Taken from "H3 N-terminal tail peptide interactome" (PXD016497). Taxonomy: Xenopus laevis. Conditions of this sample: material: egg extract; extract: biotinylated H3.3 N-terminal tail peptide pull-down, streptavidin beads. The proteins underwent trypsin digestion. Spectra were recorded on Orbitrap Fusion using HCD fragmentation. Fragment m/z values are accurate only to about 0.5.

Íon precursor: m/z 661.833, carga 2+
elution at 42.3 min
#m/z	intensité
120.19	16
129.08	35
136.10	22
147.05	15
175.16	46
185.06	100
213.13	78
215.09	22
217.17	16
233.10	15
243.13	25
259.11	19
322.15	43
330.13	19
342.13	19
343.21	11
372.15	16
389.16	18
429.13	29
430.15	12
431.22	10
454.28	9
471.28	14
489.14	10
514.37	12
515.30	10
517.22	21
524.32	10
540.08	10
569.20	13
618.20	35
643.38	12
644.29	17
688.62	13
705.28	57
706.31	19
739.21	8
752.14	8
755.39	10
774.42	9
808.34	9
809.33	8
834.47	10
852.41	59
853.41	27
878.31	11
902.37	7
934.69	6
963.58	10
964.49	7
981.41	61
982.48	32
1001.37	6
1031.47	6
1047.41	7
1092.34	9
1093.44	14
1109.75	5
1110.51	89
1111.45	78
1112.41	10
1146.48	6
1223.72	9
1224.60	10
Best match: VLEEFSTQVDR
ID confidence: firm, 99%
Backbone bonds with an ion: 8 of 10; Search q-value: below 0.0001; Precursor neutral mass: 1321.651 Da
Identified fragments: [(175.16, "y1"), (185.06, "a2"), (213.13, "b2"), (342.13, "b3"), (372.15, "y3-NH3"), (389.16, "y3"), (471.28, "b4"), (517.22, "y4"), (618.20, "y5"), (705.28, "y6"), (706.31, "y6 iso1"), (852.41, "y7"), (853.41, "y7 iso1"), (981.41, "y8"), (982.48, "y8 iso1"), (1093.44, "y9-NH3"), (1110.51, "y9"), (1111.45, "y9 iso1")]